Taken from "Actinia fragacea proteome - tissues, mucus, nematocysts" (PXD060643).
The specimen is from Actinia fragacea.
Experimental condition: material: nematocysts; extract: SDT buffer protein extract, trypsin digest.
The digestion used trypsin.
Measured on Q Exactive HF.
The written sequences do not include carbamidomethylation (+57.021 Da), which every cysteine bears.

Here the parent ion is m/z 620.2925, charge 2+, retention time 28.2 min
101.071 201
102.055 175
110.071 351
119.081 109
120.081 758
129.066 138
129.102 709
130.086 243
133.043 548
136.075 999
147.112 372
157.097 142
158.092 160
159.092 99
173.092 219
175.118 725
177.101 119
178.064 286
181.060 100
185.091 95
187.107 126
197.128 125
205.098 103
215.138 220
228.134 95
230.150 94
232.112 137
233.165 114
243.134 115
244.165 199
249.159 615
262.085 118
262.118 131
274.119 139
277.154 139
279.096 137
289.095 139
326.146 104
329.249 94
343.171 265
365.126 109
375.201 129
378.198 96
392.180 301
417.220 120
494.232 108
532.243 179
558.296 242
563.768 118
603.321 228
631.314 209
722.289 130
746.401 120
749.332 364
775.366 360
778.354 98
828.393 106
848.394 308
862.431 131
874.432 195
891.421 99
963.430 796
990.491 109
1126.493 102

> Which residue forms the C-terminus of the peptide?
It is arginine (R).

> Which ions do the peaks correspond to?
175.118 = y1 +R, 749.332 = y6, 848.394 = y7 +V, 963.430 = y8 +D, 1126.493 = y9 +Y, 277.154 = b2 +LY, 392.180 = b3 +D, 158.092 = y1-NH3, 249.159 = a2, 101.071 = immonium Q, 136.075 = immonium Y

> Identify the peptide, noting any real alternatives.
LYDVQNNSMR
Estimated confidence: near certain, 99%

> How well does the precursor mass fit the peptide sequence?
The m/z should be 620.2930 in theory, so the error is -0.7 ppm.